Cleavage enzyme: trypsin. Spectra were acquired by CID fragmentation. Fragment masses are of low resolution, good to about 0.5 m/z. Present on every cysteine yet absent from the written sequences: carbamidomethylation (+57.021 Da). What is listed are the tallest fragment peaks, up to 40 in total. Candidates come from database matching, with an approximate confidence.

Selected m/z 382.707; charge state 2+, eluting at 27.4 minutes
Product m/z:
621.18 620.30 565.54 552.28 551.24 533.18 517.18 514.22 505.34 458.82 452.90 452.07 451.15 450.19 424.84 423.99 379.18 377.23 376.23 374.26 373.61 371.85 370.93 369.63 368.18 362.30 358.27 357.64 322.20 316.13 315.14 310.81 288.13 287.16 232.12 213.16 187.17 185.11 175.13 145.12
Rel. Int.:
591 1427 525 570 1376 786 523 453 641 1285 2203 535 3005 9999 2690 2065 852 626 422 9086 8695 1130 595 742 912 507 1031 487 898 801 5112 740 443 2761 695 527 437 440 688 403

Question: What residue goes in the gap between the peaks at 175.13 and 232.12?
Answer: The residue mass of glycine (G) is 57.02, which matches the gap of 56.99.

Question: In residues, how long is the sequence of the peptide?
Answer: The peptide has 8 residues.

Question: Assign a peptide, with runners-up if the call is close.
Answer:
* GSGIAFGR, 95%

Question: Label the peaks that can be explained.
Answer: b2+ at 145.12 | y1+ at 175.13 | y2+ at 232.12 | a4+ at 287.16 | y6++ at 310.81 | b4+ at 315.14 | b5-H2O+ at 368.18 | prec-H2O++ at 373.61 | y3+ at 379.18 | y4+ at 450.19 | y4+ isotope at 451.15 | b6+ at 533.18 | y6+ at 620.30 | y6+ isotope at 621.18

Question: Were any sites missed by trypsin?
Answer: No missed cleavages.